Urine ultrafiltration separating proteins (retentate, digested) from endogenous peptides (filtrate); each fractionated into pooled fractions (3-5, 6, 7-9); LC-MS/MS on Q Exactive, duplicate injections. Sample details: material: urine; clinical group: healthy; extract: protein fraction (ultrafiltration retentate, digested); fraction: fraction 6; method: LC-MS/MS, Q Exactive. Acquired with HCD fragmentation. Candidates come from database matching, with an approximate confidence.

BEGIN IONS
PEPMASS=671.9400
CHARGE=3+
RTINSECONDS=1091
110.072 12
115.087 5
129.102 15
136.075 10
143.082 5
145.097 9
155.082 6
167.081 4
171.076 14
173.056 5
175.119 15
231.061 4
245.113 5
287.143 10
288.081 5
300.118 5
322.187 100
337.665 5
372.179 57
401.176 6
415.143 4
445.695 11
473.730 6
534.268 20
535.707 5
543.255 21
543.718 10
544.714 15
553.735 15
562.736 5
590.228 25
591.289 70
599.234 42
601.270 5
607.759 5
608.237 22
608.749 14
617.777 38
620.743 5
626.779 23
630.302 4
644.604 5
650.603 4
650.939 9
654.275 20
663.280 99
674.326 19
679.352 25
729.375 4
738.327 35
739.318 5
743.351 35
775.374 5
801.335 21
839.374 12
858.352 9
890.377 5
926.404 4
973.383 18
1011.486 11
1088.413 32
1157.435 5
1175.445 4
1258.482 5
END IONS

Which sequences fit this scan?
{"AAREDEEGDDSTM[Oxidation]GPDFR": "99%"}

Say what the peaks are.
a2 (115.087), b2 (143.082), internal GP (155.082), internal GD (173.056), y1 (175.119), internal DD (231.061), y5-H2O^2+ (287.143), internal GDD (288.081), y2 (322.187), b7^2+ (401.176), y4 (534.268), b10-H2O^2+ (535.707), b5 (543.255), b10^2+ (544.714), y5 (591.289), y6-CH4SO (674.326), y6 (738.327), y7-CH4SO (775.374), b7 (801.335), y7 (839.374), b8 (858.352), y8 (926.404), b9 (973.383), b10 (1088.413), b11-H2O (1157.435), b11 (1175.445), b12-H2O (1258.482)

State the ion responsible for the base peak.
The signal at m/z 322.187 is annotated y2: the last 2 residues (FR), charge 1+.